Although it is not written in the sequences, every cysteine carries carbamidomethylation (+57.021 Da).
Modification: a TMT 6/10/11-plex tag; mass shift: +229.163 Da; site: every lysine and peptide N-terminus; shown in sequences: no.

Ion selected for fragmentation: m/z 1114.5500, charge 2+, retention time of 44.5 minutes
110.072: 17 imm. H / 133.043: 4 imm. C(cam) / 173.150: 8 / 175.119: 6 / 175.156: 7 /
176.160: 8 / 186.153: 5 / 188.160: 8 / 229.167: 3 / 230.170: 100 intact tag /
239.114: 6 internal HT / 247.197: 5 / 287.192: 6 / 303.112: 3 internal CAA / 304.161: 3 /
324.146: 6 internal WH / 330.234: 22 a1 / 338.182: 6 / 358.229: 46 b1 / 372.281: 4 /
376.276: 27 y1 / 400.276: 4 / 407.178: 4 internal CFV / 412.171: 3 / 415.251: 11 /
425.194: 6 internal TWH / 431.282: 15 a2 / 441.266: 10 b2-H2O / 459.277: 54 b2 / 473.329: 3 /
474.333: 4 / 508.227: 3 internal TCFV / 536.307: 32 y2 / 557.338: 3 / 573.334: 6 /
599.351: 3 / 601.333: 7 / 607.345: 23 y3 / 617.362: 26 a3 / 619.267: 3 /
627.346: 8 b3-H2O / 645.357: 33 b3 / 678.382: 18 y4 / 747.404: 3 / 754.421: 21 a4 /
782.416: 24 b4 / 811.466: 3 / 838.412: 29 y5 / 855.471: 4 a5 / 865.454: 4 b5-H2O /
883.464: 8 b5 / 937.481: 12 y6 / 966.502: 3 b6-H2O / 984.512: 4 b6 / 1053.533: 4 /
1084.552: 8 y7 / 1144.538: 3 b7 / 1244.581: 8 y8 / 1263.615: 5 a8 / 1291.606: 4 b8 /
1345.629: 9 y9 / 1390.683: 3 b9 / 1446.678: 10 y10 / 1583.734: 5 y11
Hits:
* QTWHTTCFVCAACK | 99%
Modified residues: only the fixed ones; Elemental formula: C91[13C]8H152N24[15N]2O26S3; Intensity explained: 83%; Order not shown by the fragments: none

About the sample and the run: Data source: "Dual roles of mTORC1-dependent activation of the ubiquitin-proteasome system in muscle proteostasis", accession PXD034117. Sample origin: Mus musculus. Conditions of this sample: material: skeletal muscle. Cleavage enzyme: trypsin. Acquisition instrument: Q Exactive HF.